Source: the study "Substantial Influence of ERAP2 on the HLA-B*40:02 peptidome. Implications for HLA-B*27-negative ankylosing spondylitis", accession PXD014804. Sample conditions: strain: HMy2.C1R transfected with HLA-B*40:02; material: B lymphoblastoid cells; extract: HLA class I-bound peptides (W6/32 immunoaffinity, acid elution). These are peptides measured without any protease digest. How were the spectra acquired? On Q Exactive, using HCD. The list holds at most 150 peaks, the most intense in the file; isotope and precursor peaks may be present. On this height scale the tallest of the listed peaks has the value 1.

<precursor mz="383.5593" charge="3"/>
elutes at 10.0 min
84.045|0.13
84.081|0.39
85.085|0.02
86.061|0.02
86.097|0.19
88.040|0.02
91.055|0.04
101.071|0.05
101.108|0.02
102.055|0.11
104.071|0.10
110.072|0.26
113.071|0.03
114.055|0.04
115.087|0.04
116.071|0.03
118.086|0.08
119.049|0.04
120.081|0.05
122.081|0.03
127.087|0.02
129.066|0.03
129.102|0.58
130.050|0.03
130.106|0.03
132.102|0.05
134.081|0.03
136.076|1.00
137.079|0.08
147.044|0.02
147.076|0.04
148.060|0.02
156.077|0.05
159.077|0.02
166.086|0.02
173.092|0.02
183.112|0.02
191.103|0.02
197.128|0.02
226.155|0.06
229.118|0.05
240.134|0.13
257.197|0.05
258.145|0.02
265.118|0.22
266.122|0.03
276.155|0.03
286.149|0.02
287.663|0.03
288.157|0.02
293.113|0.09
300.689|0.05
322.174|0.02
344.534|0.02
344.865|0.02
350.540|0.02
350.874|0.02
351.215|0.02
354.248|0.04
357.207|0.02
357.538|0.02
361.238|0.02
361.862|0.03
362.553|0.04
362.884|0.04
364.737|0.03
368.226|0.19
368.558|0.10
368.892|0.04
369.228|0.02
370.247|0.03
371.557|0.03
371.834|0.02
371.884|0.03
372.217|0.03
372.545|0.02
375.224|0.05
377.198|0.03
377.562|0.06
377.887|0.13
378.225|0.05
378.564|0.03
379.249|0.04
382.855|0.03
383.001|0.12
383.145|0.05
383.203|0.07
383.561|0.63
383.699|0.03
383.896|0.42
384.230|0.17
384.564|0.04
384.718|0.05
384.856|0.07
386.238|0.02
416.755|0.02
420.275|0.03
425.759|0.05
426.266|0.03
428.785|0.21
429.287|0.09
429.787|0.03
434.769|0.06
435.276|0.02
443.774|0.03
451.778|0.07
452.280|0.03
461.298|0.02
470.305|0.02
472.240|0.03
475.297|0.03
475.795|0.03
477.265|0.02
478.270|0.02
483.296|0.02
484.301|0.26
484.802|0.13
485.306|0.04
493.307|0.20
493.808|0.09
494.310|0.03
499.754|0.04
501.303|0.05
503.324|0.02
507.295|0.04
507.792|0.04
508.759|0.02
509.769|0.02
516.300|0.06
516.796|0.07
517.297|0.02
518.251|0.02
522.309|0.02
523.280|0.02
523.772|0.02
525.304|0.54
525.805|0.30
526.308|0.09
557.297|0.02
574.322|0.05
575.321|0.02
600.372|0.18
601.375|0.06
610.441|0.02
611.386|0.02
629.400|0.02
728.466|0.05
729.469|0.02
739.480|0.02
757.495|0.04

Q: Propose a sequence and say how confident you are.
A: YEKKPKKEV
Conf.: very high, 99%

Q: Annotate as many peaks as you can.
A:
m/z 118.086: y_1
m/z 375.224: y_3
m/z 503.324: y_4
m/z 600.372: y_5
m/z 300.689: y_5(2+)
m/z 728.466: y_6
m/z 364.737: y_6(2+)
m/z 428.785: y_7(2+)
m/z 493.307: y_8(2+)
m/z 293.113: b_2
m/z 451.778: b_7(2+)
m/z 516.300: b_8(2+)
m/z 229.118: y_2-18
m/z 485.306: y_4-18
m/z 420.275: y_7-17(2+)
m/z 484.301: y_8-18(2+)
m/z 507.295: b_8-18(2+)
m/z 265.118: a_2
m/z 377.887: prec-17(3+)
m/z 383.561: prec(3+)
m/z 354.248: int(KKP)
m/z 386.238: int(EKK)
m/z 483.296: int(EKKP)
m/z 84.045: imm. E-18
m/z 84.081: imm. K-17
m/z 101.108: imm. K
m/z 102.055: imm. E
m/z 136.076: imm. Y
m/z 85.085: imm. K-17 13C
m/z 137.079: imm. Y 13C
m/z 266.122: a_2 13C
m/z 378.225: prec-17(3+) 13C
m/z 383.896: prec(3+) 13C
m/z 384.230: prec(3+) 13C2
m/z 384.564: prec(3+) 13C3
m/z 429.287: y_7(2+) 13C
m/z 429.787: y_7(2+) 13C2
m/z 452.280: b_7(2+) 13C
m/z 484.802: y_8-18(2+) 13C
m/z 493.808: y_8(2+) 13C
m/z 494.310: y_8(2+) 13C2
m/z 601.375: y_5 13C
m/z 729.469: y_6 13C

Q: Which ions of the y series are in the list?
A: y1, y3, y4, y5, y6, y7 and y8.

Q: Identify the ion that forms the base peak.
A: m/z 136.076: imm. Y, the immonium ion of tyrosine.

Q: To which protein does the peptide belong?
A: Large ribosomal subunit protein uL18 (RPL5, P46777), residues 253 to 261.

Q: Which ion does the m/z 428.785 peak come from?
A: The ion y_7(2+) accounts for m/z 428.785: the last 7 residues (KKPKKEV), charge 2+.